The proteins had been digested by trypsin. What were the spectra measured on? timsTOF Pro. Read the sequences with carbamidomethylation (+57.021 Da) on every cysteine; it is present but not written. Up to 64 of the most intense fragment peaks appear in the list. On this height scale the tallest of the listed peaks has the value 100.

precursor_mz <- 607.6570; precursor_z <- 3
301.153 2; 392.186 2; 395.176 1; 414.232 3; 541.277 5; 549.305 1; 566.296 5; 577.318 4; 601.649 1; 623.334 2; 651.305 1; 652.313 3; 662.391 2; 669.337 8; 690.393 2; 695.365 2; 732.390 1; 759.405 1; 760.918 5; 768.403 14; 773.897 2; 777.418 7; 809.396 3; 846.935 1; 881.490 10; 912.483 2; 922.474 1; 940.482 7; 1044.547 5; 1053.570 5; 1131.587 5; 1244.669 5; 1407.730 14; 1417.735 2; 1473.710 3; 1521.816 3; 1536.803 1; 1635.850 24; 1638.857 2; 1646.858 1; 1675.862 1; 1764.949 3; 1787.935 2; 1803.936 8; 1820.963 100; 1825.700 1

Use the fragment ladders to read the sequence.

For precursor m/z 607.6570 and charge 3+: neutral mass 1819.949 Da.

Reading the y ions from the C-terminus, with water plus a proton (19.018) as the start:
y(n) 541.277: +522.259 = a stretch that the mass alone does not identify
y(n) 669.337: +128.060 = Q
y(n) 768.403: +99.066 = V
y(n) 881.490: +113.087 = L/I
y(n) 1044.547: +163.057 = Y
y(n) 1131.587: +87.040 = S
y(n) 1244.669: +113.082 = L/I
y(n) 1407.730: +163.061 = Y
y(n) 1635.850: +228.120 = maybe D + L/I, or E + V; order not shown
Whole peptide (MH+) minus the last y ion: 185.11 = maybe G + K; order not shown

With a proton (1.007) as the starting point, the b ladder from the N-terminus reads:
b(n) 301.153: +300.146 = a stretch that the mass alone does not identify
b(n) 414.232: +113.079 = L/I
b(n) 690.393: +276.161 = maybe L/I + Y; order not shown
b(n) 777.418: +87.025 = S
b(n) 940.482: +163.064 = Y
b(n) 1053.570: +113.088 = L/I

Joining the ladders at b 301.153 and y 1635.850: 115.04 = D

What the steps support is {185.11}DLYLSYLVQ{522.259}; they leave the rest open. I and L are not distinguished.

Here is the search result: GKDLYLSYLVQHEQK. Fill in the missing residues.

185.11: GK, 185.116 by calculation
522.259: HEQK, 522.255 by calculation
Whole peptide: calculated 1819.947 Da, measured 1819.949.

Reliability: very strong, 99%
Interpreted peaks: 301.153 (b3+), 392.186 (internal DLY), 414.232 (b4+), 541.277 (y4+), 566.296 (y9++), 601.649 (p-H2O+++), 652.313 (y5-NH3+), 662.391 (a6+), 669.337 (y5+), 690.393 (b6+), 695.365 (y11-H2O++), 759.405 (b7-H2O+), 760.918 (y12++), 768.403 (y6+), 773.897 (b13++), 777.418 (b7+), 881.490 (y7+), 912.483 (a8+), 922.474 (b8-H2O+), 940.482 (b8+), 1044.547 (y8+), 1053.570 (b9+), 1131.587 (y9+), 1244.669 (y10+), 1407.730 (y11+), 1417.735 (b12+), 1635.850 (y13+), 1820.963 (p+)